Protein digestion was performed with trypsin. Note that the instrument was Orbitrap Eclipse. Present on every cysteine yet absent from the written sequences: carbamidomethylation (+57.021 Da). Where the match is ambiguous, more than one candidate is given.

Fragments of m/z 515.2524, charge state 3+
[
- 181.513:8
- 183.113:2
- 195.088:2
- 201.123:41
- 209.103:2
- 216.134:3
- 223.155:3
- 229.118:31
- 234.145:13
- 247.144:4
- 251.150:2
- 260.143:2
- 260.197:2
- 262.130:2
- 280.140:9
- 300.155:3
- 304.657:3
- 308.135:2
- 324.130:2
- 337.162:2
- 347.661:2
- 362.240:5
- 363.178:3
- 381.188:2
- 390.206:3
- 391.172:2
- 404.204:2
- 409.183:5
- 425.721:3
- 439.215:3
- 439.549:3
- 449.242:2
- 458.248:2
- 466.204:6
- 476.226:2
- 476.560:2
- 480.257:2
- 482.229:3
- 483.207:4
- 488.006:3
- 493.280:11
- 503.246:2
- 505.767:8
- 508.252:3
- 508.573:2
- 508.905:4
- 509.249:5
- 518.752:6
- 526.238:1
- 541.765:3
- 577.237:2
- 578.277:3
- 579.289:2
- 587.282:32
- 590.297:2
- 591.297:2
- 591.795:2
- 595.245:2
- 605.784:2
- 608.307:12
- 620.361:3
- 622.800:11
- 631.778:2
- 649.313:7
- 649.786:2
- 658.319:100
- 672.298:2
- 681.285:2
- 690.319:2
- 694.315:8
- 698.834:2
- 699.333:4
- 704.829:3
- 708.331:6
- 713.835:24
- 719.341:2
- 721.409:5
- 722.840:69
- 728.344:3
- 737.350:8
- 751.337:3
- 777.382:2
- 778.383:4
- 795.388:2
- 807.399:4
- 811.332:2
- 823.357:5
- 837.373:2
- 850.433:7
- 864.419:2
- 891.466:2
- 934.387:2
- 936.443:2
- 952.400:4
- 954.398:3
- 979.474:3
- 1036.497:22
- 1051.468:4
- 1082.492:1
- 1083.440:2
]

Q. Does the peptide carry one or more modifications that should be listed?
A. No, none.

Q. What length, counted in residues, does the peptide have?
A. Its length is 14 residues.

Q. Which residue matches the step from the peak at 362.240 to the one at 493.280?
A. It works out to 131.040, which fits methionine (M) (residue mass 131.040).

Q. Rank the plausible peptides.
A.
1. VEAAHGELEDMKSK 0.99

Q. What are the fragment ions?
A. 195.09 int. HG, 201.12 a2, 209.10 int. AH, 216.13 y2-H2O, 229.12 b2, 234.15 y2, 247.14 y4++, 260.14 int. MK, 280.14 int. AAH, 300.16 b3, 304.66 y5++, 324.13 int. HGE, 337.16 int. AAHG, 347.66 b7++, 362.24 y3, 404.20 b8++, 409.18 int. EAAH, 425.72 y7++, 439.22 y12+++, 439.55 y12+++ iso1, 480.26 a5, 482.23 y13+++, 493.28 y4, 508.25 b5, 509.25 precursor-H2O+++, 518.75 y9++, 526.24 b10++, 578.28 y10-H2O++, 587.28 y10++, 590.30 y5-H2O, 608.31 y5, 622.80 y11++, 649.31 y12-H2O++, 658.32 y12++, 690.32 b13-H2O++, 694.32 b7, 713.84 y13-H2O++, 719.34 y6-H2O, 722.84 y13++, 737.35 y6, 807.40 b8, 850.43 y7, 936.44 b9, 979.47 y8, 1036.50 y9, 1051.47 b10